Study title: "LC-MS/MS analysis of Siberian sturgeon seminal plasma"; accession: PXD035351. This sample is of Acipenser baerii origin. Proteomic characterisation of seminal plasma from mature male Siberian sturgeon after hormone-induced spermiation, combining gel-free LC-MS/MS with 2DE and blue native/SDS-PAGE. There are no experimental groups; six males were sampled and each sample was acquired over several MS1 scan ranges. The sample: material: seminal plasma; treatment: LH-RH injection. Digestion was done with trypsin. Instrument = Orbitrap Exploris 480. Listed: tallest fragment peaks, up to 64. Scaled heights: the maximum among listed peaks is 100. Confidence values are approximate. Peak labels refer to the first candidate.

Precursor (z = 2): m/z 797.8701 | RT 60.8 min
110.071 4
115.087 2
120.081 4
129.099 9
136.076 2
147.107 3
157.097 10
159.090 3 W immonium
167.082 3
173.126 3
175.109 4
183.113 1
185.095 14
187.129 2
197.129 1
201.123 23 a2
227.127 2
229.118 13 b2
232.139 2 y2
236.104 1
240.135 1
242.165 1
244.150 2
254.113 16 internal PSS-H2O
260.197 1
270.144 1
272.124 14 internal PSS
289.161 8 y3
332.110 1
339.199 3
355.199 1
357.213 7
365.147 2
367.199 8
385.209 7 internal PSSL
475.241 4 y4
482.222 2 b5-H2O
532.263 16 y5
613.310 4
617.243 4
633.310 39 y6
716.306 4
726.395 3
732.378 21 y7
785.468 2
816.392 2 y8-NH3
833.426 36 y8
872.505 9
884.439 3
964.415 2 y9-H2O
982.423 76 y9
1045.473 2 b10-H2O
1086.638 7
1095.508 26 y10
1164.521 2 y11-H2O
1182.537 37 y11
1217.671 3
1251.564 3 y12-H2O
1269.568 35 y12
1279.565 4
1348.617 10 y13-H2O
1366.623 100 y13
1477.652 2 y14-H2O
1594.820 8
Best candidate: VEPSSLC[Methylthio]TVTGWGGR
ID confidence: 99%
Chemical formula: C67H107N19O22S2
Error: -1.4 ppm
Bonds covered: 12 of 14
Observed mass: 1593.726 Da